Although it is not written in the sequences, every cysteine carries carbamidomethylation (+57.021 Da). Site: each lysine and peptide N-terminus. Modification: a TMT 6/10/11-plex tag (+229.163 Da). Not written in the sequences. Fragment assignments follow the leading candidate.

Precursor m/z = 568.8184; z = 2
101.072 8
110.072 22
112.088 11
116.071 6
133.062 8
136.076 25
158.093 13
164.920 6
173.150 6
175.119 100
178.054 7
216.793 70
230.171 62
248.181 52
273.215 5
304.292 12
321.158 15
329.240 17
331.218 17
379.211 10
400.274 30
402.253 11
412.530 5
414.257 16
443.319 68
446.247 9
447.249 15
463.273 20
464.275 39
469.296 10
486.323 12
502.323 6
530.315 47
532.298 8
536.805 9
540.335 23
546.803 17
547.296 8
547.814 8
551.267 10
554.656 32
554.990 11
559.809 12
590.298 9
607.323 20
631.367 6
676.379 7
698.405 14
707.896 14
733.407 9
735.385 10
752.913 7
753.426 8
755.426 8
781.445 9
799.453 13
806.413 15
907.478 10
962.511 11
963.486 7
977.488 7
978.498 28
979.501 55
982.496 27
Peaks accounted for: imm Q at 101.072, imm R-NH3 at 112.088, imm Y at 136.076, y1-NH3 at 158.093, y1 at 175.119, cleaved tag at 230.171, y2-NH3 at 321.158, b1 at 331.218, b2 at 402.253, a3 at 502.323, b3 at 530.315, parent-H2O 2+ at 559.809, y5-NH3 at 590.298, y5 at 607.323, b5 at 698.405, y6 at 735.385, b6-H2O at 781.445, b6 at 799.453, y7 at 806.413, b7 at 962.511
Peptide call: TAQPATYR (confidence 99%)
PTMs: only the fixed ones; Formula: C47[13C]4H82N13[15N]O15; Monoisotopic mass: 1135.6189 Da; Mass error: +3.0 ppm; Share of listed intensity explained: 36%

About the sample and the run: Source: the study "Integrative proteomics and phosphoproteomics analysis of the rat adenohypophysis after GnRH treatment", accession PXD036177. In terms of species, the sample is from Rattus norvegicus. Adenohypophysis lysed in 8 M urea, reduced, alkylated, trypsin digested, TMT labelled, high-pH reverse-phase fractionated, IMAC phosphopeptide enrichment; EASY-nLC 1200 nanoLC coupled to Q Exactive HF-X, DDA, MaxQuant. Conditions of this sample: material: adenohypophysis; multiplexed conditions: negative control and GnRH (gonadorelin) treated. The proteins underwent trypsin digestion. Ions fragmented via HCD.